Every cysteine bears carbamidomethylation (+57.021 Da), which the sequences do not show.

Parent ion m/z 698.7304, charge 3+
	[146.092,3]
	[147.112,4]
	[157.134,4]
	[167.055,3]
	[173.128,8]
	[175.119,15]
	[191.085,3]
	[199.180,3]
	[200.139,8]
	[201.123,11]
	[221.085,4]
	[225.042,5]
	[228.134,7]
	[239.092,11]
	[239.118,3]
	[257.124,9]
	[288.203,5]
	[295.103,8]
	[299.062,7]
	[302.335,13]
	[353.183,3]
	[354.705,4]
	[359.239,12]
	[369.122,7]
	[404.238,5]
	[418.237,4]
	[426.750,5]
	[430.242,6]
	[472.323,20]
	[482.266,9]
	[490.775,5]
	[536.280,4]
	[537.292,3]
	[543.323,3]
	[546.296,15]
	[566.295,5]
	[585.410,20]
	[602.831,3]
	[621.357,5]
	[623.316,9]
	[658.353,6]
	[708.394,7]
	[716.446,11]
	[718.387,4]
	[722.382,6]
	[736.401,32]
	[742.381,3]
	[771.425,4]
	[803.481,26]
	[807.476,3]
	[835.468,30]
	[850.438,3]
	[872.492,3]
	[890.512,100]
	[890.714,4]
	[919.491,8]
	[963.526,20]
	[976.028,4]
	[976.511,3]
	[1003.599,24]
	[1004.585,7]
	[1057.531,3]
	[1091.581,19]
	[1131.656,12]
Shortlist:
  LSVHEGLVQQISSMLIALR, 0.99
Modifications: none | Precursor mass error: +1.3 ppm | Explained intensity: 72% | Cleavages seen: 15 of 18 | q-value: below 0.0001 | Precursor neutral mass: 2093.169 Da
Marked peaks: 890.51 y8, 736.40 b7, 835.47 b8, 803.48 y7, 1003.60 y9, 963.53 b9, 585.41 y5, 472.32 y4, 1091.58 b10, 175.12 y1, 546.30 b10^2, 1131.66 y10, 359.24 y3, 201.12 b2, 716.45 y6, 482.27 b9^2, 623.32 b6, 257.12 int QQ, 173.13 a2, 200.14 int VQ-CO, 228.13 int VQ, 288.20 y2, 621.36 y11-H2O^2, 566.30 b5, 718.39 b7-H2O, 418.24 b8^2, 537.29 b10-H2O^2, 602.83 b11^2, 807.48 a8

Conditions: The biological material was derived from Giardia duodenalis assemblage B. The sample: strain: WBC6; material: trophozoites; genotype: wild type (untransfected); medium: modified TYI-S-33. Proteins were cut into peptides with trypsin. Recorded with HCD fragmentation (instrument: Q Exactive HF).